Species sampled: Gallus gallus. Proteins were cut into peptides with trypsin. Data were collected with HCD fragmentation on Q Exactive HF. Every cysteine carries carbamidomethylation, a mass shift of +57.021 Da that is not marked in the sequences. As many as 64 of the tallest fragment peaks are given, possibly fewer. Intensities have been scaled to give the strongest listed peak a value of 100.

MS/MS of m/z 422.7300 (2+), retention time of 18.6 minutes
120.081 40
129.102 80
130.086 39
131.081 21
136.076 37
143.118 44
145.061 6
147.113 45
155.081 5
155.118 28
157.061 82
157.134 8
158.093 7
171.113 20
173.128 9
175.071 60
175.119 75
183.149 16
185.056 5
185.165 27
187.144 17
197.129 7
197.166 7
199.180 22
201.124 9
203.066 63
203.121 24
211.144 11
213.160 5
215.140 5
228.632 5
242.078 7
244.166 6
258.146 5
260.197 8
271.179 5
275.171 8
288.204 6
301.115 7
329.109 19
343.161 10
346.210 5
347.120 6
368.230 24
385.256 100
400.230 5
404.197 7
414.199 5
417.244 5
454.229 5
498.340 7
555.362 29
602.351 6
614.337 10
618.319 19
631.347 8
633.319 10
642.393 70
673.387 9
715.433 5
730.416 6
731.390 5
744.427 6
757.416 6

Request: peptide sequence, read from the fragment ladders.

Converting the precursor at m/z 422.7300 (2+) to neutral mass gives 843.445 Da.

y ladder from the C-terminus, baseline water + proton = 19.018:
y1 175.119: +156.101 = R
y2 288.204: +113.085 = L/I
y3 385.256: +97.052 = P
y4 498.340: +113.084 = L/I
y5 555.362: +57.022 = G
y6 642.393: +87.031 = S
y7 757.416: +115.023 = D
Step from the final y ion to the whole peptide (MH+): 87.04 = S

b ladder, starting at 1.007 for a proton, read from the N-terminus:
b2 203.066: +202.059 = possibly A + M, or D + S (order not shown)
b4 347.120: +144.054 = possibly G + S (order not shown)

We match the spectrum to SDSGIPLR, calculated mass 843.445 Da. Caveat: nothing in these steps tells L from I.

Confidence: 99%
Assigned peaks: y1 = 175.119, y2 = 288.204, y3 = 385.256, y4 = 498.340, y5 = 555.362, y6 = 642.393, y7 = 757.416, b2 = 203.066, b4 = 347.120, y1-NH3 = 158.093, y2-NH3 = 271.179, y3-NH3 = 368.230, b2-H2O = 185.056, b4-H2O = 329.109, a2 = 175.071, int(SGI) = 258.146